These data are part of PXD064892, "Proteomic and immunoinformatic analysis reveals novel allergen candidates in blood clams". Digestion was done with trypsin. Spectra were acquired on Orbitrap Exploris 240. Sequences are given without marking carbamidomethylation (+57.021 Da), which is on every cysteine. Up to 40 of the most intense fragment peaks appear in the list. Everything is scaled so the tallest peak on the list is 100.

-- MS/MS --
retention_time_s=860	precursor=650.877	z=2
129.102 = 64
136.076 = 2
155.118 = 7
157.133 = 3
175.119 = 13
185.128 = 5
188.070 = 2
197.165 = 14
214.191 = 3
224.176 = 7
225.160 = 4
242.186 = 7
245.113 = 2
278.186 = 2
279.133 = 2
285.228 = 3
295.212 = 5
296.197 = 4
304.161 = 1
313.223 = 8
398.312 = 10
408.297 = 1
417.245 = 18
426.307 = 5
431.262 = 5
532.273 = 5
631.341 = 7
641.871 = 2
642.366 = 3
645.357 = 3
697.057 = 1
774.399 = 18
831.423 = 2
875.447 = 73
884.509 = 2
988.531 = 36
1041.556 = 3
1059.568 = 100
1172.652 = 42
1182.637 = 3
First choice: KLAITE(me)VDLER, good
Elemental formula: C57H101N15O19; Calculated monoisotopic mass: 1299.7398 Da; Share of listed intensity explained: 79%; Measured neutral mass: 1299.739 Da; Order not shown by the fragments: none
Interpreted peaks:
internal-LA-CO: 157.133
y(1): 175.119
internal-LA: 185.128
a(2): 214.191
b(2)-H2O: 224.176
b(2)-NH3: 225.160
b(2): 242.186
internal-TE(me): 245.113
a(3): 285.228
b(3)-H2O: 295.212
b(3)-NH3: 296.197
y(2): 304.161
b(3): 313.223
a(4): 398.312
b(4)-H2O: 408.297
y(3): 417.245
b(4): 426.307
y(4): 532.273
y(5): 631.341
precursor-H2O^2: 641.871
precursor-NH3^2: 642.366
y(6): 774.399
y(7): 875.447
b(8): 884.509
y(8): 988.531
y(9)-H2O: 1041.556
y(9): 1059.568
y(10): 1172.652